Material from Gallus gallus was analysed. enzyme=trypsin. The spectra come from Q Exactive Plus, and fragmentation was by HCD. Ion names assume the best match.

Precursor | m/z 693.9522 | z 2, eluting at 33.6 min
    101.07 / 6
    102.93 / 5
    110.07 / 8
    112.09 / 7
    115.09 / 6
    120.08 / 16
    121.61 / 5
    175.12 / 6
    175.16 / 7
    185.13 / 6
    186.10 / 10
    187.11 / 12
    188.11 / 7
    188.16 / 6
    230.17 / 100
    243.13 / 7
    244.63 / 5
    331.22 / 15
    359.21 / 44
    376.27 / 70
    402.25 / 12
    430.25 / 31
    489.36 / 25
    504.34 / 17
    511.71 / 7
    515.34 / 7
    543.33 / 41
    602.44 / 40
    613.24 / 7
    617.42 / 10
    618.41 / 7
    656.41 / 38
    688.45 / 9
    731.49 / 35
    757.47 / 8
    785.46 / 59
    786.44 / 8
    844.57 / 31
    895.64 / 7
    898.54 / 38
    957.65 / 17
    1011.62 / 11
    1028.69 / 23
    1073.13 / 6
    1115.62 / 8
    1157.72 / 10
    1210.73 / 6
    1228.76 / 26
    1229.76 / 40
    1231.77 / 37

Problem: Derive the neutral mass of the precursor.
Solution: Multiplying (m/z − 1.00728) by 2 gives a neutral mass of 1385.890 Da.

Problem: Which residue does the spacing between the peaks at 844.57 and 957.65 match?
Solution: The separation is 113.08, consistent with leucine or isoleucine (L/I) at residue mass 113.08.

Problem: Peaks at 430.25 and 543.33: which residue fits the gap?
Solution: The match is leucine or isoleucine (L/I): gap 113.08, residue mass 113.08.

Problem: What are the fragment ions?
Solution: 376.27 y1, 489.36 y2, 602.44 y3, 731.49 y4, 844.57 y5, 957.65 y6, 1028.69 y7, 359.21 b1, 430.25 b2, 543.33 b3, 656.41 b4, 785.46 b5, 898.54 b6, 1011.62 b7, 331.22 a1, 402.25 a2, 515.34 a3, 185.13 int. AL, 243.13 int. LE, 230.17 tag ion

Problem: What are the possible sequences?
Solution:
1. [TMT6plex]-EALLELLK[TMT6plex] 99%